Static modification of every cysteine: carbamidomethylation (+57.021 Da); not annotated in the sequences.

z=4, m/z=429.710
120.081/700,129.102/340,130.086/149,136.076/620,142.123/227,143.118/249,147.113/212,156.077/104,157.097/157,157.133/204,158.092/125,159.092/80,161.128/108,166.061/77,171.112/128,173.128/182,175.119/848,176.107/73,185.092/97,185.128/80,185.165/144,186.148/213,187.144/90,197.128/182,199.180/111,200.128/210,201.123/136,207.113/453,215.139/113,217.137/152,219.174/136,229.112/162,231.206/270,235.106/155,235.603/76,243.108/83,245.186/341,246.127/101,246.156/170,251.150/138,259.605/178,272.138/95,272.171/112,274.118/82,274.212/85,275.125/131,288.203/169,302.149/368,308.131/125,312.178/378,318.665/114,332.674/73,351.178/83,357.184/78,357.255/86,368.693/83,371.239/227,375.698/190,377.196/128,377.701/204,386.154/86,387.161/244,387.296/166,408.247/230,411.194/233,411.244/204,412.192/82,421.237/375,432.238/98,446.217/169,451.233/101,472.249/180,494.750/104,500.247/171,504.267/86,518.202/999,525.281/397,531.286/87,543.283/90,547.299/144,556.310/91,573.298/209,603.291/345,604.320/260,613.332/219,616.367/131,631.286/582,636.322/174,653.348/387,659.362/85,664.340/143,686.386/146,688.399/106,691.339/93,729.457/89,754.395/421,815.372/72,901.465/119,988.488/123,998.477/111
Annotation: 120.081 [immonium F], 158.092 [y1-17], 175.119 [y1], 259.605 [b4^2], 312.178 [y2], 318.665 [y5-17^2], 351.178 [int(NVH)], 368.693 [y6-18^2], 377.701 [y6^2], 386.154 [b3-17], 387.161 [int(DRD)], 411.244 [y3], 451.233 [y7^2], 494.750 [y8^2], 500.247 [int(DRDL)], 518.202 [b4], 525.281 [y4], 543.283 [y9^2], 603.291 [a5], 631.286 [b5], 636.322 [y5-17], 653.348 [y5], 754.395 [y6], 815.372 [b7], 901.465 [y7], 988.488 [y8]
Possible identities:
1) MDRDLPSFTQNVHR (99%)
Formula: C72H114N24O23S | Matched intensity: 38% | Source protein: Exportin-6 (XPO6, Q96QU8) | Residues: 1090-1103

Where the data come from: This sample is of Homo sapiens origin. Conditions of this sample: run type: fraction series; strain: HEK293; material: cells; dose: 250 µg peptide; fraction: 06. Digest: trypsin. Fragmentation: HCD.